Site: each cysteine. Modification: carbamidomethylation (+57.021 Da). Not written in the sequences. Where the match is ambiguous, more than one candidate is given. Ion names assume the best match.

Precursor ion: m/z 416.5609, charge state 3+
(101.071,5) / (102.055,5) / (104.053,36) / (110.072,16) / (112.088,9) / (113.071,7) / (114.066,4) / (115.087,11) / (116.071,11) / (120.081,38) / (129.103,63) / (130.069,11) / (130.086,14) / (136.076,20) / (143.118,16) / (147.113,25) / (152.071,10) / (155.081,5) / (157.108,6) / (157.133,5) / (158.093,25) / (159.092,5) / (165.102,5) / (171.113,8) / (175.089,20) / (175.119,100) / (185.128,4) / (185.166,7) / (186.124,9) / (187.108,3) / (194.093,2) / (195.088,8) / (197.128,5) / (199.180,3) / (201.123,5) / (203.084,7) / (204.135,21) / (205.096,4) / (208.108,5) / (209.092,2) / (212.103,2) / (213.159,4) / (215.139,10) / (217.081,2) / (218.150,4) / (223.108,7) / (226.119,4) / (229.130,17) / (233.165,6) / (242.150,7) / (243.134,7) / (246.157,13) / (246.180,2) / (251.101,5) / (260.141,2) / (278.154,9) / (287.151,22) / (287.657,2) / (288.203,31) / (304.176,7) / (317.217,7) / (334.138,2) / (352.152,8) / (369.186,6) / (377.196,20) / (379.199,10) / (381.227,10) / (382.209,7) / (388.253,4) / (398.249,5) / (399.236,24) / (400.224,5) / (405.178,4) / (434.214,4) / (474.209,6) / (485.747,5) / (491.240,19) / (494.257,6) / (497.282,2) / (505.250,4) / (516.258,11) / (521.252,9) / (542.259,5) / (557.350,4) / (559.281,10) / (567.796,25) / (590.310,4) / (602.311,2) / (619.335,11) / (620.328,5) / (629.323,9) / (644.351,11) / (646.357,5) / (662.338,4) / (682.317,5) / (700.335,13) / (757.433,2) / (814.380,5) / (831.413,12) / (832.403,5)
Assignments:
175.12 → y1
120.08 → Imm-F
104.05 → Imm-M
158.09 → y1-NH3
567.80 → y9++
377.20 → y3
491.24 → y4
229.13 → y2-NH3
246.16 → y2
831.41 → y7
516.26 → internal-FRPD
619.34 → y5
559.28 → y9-NH3++
112.09 → Imm-R-NH3
157.11 → y1-H2O
494.26 → y8++
233.17 → a2
474.21 → y4-NH3
369.19 → internal-RPD
814.38 → y7-NH3
485.75 → y8-NH3++
602.31 → y5-NH3
497.28 → b4-NH3
757.43 → b6
What it could be:
* LFRPDKNMAR: 0.99
Molecular formula: C54H90N18O14S
Calculated monoisotopic mass: 1246.6605 Da
Precursor mass error: +0.3 ppm
From protein: Branched-chain-amino-acid aminotransferase (ilv-6, Q7S699)
Organism: Neurospora crassa

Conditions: The sample comes from Neurospora crassa. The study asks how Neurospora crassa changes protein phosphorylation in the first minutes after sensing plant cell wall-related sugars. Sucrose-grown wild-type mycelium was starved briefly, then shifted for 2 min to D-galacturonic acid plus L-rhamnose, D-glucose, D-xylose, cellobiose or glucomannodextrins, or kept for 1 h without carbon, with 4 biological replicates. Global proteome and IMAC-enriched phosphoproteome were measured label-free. Sample details: strain: FGSC 2489; genotype: wild type; medium: Vogel's salts, pre-grown on 2% sucrose; treatment: D-galacturonic acid + L-rhamnose; dose: 1 mM each; time: 2 minute. Enzymatic digestion was performed using trypsin. Mass spectrometer used: Q Exactive.